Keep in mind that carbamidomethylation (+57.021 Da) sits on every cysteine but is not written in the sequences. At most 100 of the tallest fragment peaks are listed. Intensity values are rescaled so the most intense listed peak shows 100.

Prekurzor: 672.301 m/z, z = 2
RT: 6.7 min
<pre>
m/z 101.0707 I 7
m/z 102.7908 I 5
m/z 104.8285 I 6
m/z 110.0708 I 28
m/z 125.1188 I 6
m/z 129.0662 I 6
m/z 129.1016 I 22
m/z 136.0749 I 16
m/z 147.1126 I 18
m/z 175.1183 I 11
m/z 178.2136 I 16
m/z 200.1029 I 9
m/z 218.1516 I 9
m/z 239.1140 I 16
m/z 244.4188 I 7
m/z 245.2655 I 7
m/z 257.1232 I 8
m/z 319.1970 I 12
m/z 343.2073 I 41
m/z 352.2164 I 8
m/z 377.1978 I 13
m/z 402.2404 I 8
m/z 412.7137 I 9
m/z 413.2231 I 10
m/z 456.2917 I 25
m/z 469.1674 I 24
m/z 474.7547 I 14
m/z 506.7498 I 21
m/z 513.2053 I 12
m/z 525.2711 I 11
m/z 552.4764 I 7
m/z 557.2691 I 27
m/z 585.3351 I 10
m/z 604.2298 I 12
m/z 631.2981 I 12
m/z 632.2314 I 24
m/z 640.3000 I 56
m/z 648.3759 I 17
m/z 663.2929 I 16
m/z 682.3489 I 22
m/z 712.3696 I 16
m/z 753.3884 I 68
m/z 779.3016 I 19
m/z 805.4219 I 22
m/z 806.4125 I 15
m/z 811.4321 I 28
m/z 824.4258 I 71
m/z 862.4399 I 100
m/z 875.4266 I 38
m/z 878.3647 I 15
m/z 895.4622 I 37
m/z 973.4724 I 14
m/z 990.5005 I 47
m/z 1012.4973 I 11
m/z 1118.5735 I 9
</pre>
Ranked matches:
* DDTHYFVM[Oxidation]TAK | near certain
Calculated mass: 1342.5864 Da; Explained intensity: 39%; Bond coverage: 9 of 10; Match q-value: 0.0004; Neutral mass: 1342.587 Da
Interpreted peaks: 110.07 = H immonium, 129.10 = y_1-H2O, 136.07 = Y immonium, 147.11 = y_1, 218.15 = y_2, 319.20 = y_3, 469.17 = b_4, 506.75 = y_8^2, 513.21 = b_8^2, 525.27 = y_9-CH4SO^2, 557.27 = y_9^2, 632.23 = b_5, 640.30 = prec-CH4SO^2, 648.38 = y_6-CH4SO, 663.29 = prec-H2O^2, 712.37 = y_6, 779.30 = b_6, 811.43 = y_7-CH4SO, 875.43 = y_7, 878.36 = b_7, 1012.50 = y_8

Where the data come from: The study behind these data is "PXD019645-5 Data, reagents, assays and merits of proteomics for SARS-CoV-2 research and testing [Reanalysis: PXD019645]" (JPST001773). Proteolytic enzyme: trypsin. The mass spectrometer was Orbitrap Fusion Lumos.